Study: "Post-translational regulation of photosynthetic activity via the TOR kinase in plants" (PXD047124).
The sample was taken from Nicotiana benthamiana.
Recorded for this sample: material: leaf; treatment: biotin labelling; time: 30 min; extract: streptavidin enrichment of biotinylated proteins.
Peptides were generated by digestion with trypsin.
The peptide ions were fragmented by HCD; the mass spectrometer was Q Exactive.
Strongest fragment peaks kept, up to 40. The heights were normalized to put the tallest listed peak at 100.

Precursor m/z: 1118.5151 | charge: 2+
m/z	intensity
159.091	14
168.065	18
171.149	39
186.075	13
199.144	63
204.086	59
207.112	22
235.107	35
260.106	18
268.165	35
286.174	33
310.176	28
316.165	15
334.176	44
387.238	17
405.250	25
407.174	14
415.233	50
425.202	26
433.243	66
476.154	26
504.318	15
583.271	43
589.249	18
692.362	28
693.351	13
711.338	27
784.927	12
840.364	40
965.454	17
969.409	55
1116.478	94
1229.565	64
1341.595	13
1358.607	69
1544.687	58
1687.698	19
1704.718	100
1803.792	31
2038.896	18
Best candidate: VVSFVC[Carbamidomethyl]WELFEEQSADYK
Conf.: 99%
Mods: carbamidomethylation on C6; Precursor mass error: -1.7 ppm; Share of listed intensity explained: 79%; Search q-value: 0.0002
Fragment annotation: 159.09 is W immonium, 171.15 is a2, 199.14 is b2, 207.11 is SF-CO internal, 235.11 is SF internal, 260.11 is VC[Carbamidomethyl] internal, 268.17 is b3-H2O, 286.17 is b3, 310.18 is y2, 316.17 is VSF-H2O internal, 334.18 is VSF internal, 405.25 is a4, 407.17 is FVC[Carbamidomethyl] internal, 415.23 is b4-H2O, 425.20 is y3, 433.24 is b4, 583.27 is y5, 840.36 is y7, 969.41 is y8, 1116.48 is y9, 1229.57 is y10, 1358.61 is y11, 1544.69 is y12, 1687.70 is y13-NH3, 1704.72 is y13, 1803.79 is y14